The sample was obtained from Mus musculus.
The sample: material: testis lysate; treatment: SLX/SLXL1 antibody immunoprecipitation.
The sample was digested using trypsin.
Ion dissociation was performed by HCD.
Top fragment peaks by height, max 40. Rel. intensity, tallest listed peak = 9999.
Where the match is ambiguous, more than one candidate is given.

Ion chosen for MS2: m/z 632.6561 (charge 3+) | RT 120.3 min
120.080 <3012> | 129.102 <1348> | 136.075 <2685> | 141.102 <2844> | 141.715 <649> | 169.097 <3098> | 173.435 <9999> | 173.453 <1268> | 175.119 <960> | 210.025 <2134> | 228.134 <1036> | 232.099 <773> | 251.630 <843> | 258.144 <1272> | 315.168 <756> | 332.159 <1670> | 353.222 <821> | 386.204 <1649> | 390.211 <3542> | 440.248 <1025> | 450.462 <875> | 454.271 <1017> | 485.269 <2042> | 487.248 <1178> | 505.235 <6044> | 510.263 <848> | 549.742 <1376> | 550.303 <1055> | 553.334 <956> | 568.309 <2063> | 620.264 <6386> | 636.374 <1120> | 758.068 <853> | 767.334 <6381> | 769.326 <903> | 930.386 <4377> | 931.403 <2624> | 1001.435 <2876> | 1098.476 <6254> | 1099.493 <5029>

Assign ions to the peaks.
175.119: y1 +R, 390.211: y3 +SQ, 505.235: y4 +D, 620.264: y5 +N(+0.98), 767.334: y6 +F, 930.386: y7 +Y, 1001.435: y8 +A, 1098.476: y9 +P, 549.742: y9^2+, 228.134: b2 +VQ, 315.168: b3 +S, 386.204: b4 +A, 485.269: b5 +V, 141.102: internal PA-28, 169.097: internal PA, 258.144: internal SAV, 332.159: internal PAY, 120.080: Imm-F, 136.075: Imm-Y

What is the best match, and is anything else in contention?
1. VQSAVITVPAYFN(+0.98)DSQR (confidence 0.99)

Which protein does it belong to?
Heat shock-related 70 kDa protein 2 (Hspa2, P17156), residues 140 to 156; number of other genes with the same peptide: 1.

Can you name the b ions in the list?
b2, b3, b4 and b5.

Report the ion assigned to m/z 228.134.
The ion b2 accounts for m/z 228.134: the first 2 residues (VQ), charge 1+.